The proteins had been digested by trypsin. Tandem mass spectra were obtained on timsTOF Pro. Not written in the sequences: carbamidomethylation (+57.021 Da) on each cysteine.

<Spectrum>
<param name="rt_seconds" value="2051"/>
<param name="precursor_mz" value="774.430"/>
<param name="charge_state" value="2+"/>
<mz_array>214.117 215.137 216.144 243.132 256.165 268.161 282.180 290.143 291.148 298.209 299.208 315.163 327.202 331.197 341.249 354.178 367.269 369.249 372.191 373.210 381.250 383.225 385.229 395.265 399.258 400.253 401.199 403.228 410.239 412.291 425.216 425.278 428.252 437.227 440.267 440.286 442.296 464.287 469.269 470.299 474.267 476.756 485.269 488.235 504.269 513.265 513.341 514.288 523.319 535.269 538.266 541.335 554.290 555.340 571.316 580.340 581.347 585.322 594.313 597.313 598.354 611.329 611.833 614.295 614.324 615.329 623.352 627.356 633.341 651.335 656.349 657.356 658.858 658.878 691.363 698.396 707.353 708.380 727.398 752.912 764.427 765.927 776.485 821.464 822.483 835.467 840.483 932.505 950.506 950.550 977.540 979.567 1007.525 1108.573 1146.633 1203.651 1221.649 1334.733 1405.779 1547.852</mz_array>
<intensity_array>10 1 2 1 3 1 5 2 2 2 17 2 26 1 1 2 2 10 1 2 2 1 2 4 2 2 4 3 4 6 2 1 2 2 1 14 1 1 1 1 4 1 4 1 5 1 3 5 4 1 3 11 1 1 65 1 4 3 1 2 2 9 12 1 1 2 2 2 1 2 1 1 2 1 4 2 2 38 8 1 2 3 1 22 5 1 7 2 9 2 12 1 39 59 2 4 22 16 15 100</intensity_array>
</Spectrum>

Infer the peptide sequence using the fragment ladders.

Precursor neutral mass is 1546.845 Da (m/z 774.430, charge state 2+).

y ladder, starting at 19.018 for water plus a proton, read from the C-terminus:
y2 290.143: +271.125 = possibly D + R (order not shown)
y3 403.228: +113.085 = L/I
y4 474.267: +71.039 = A
y5 571.316: +97.049 = P
y6 708.380: +137.064 = H
y7 821.464: +113.084 = L/I
y8 950.506: +129.042 = E
y9 1007.525: +57.019 = G
y10 1108.573: +101.048 = T
y11 1221.649: +113.076 = L/I
y12 1334.733: +113.084 = L/I
y13 1405.779: +71.046 = A
Subtracting the last y ion from MH+: 142.07 = a mass that would fit A + A

b ladder, read from the N-terminal end, beginning with a proton (1.007):
b 214.117: +213.110 = possibly G + R, or N + V (order not shown)
b 327.202: +113.085 = L/I
b 440.286: +113.084 = L/I
b 541.335: +101.049 = T
b 598.354: +57.019 = G
b 727.398: +129.044 = E
b 840.483: +113.085 = L/I
b 977.540: +137.057 = H

So far the sequence reads <gap 142.07>ALLTGELHPAL<gap 271.125>, with masses in place of the unread parts. L = Leu or Ile.

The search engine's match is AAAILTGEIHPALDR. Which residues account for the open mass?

Gap 142.07 -> AA (142.074)
Gap 271.125 -> DR (271.128)
The whole peptide comes to 1546.847 Da, against 1546.845 measured.

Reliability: 0.99
Fragment ions:
m/z 1547.852: precursor
m/z 571.316: y5
m/z 1108.573: y10
m/z 1007.525: y9
m/z 708.380: y6
m/z 327.202: b4
m/z 1221.649: y11
m/z 821.464: y7
m/z 299.208: a4
m/z 1334.733: y12
m/z 1405.779: y13
m/z 440.286: b5
m/z 611.833: y11++ M+1
m/z 977.540: b10
m/z 541.335: b6
m/z 214.117: b3
m/z 369.249: internal-AAIL
m/z 950.506: y8
m/z 611.329: y11++
m/z 727.398: b8
m/z 840.483: b9
m/z 412.291: a5
m/z 282.180: internal-PAL
m/z 504.269: y9++
m/z 523.319: b6-H2O
m/z 1203.651: y11-H2O
m/z 474.267: y4
m/z 401.199: internal-LTGE
m/z 403.228: y3
m/z 765.927: precursor-NH3++
m/z 256.165: internal-AAI
m/z 513.341: a6
m/z 932.505: y8-H2O
m/z 290.143: y2
m/z 598.354: b7
m/z 298.209: internal-AIL
m/z 399.258: internal-AILT
m/z 554.290: y5-NH3
m/z 243.132: internal-EI
m/z 215.137: internal-LT
m/z 658.878: y12-H2O++
m/z 580.340: b7-H2O